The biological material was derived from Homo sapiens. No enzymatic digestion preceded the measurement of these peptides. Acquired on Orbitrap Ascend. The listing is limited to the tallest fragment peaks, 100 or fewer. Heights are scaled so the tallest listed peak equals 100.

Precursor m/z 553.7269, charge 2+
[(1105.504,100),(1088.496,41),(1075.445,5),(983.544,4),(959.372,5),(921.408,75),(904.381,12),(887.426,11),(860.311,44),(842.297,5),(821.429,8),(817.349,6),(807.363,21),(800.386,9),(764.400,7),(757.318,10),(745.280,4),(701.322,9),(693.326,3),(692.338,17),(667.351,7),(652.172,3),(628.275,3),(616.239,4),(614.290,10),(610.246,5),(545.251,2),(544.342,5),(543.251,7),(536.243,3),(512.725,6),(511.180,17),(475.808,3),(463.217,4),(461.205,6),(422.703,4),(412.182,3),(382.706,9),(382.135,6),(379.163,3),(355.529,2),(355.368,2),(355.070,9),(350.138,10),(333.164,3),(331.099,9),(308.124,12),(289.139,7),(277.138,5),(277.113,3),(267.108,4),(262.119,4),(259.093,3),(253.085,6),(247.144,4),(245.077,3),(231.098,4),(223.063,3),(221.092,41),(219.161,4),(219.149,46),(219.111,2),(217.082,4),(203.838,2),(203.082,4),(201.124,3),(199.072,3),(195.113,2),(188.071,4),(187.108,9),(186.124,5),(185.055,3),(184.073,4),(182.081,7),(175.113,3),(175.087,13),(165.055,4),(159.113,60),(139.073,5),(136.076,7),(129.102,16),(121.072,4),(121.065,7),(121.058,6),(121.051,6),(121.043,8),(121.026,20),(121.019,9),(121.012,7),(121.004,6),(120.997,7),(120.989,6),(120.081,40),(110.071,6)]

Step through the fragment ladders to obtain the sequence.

For precursor m/z 553.7269 and charge 2+: neutral mass 1105.439 Da.

The y-ion series, read from the C-terminus, with a start of 19.018 (water plus a proton):
y2 253.085: +234.067 = a gap consistent with C + M, or M(+15.99) + S
y3 350.138: +97.053 = P
y5 616.239: +266.101 = a gap consistent with E + H
y6 745.280: +129.041 = E
y7 860.311: +115.031 = D
y8 959.372: +99.061 = V
Intact peptide (MH+) less the final y ion: 147.07 = F

Series: b; read from: N-terminus; start: a proton (1.007):
b2 247.144: +246.137 = a gap consistent with F + V
b? 628.275: +381.131 = a gap, left open
b? 757.318: +129.043 = E
From the end of the b ladder to the whole peptide (MH+, less water): 331.12 = a gap, left open

Between the cleavages of b 628.275 and y 616.239, by the precursor mass: 137.06 = H

Combined: FVDEHEP[234.067 Da]. These steps give only the mass of each gap.

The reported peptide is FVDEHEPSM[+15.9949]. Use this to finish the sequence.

SM[+15.9949] weighs 234.067, for the gap of 234.067.
Whole peptide: calculated 1105.439 Da, measured 1105.439.

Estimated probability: 99%
Annotation: 110.071 imm(H); 120.081 imm(F); 219.149 a2; 247.144 b2; 253.085 y2; 350.138 y3; 379.163 b6++; 616.239 y5; 628.275 b5; 745.280 y6; 757.318 b6; 842.297 y7-H2O; 860.311 y7; 959.372 y8